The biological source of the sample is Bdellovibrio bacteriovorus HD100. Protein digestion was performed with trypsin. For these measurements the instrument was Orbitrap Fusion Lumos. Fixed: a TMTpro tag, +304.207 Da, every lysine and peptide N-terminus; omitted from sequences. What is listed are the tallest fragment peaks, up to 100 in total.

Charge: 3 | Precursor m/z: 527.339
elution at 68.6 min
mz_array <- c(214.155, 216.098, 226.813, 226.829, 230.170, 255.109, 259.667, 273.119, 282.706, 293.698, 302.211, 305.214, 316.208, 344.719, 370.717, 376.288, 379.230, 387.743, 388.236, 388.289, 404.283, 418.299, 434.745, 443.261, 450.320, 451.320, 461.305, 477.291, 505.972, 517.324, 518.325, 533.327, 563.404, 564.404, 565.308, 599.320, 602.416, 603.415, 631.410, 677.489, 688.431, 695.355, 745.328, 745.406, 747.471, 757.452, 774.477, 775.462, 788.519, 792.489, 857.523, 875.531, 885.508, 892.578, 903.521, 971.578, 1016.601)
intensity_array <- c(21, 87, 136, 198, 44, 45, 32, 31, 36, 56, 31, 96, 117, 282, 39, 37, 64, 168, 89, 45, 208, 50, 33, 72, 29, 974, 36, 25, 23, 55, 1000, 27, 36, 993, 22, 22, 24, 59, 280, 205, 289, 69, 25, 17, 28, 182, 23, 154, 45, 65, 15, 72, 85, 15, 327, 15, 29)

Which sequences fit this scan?
VNIGSQIIK
Match confidence: 99%

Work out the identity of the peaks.
mz,ion
451.320,y1
564.404,y2
282.706,y2^2
677.489,y3
892.578,y5
404.283,b1
518.325,b2
631.410,b3
688.431,b4
775.462,b5
903.521,b6
1016.601,b7
788.519,y4-NH3
757.452,b5-H2O
885.508,b6-H2O
376.288,a1
603.415,a3
747.471,a5
875.531,a6
216.098,int(SQ)
255.109,int(GSQ-H2O)
273.119,int(GSQ)
305.214,whole tag

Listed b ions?
b1, b2, b3, b4, b5, b6 and b7.

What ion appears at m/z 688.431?
m/z 688.431 = b4; the first 4 residues (VNIG), charge 1+.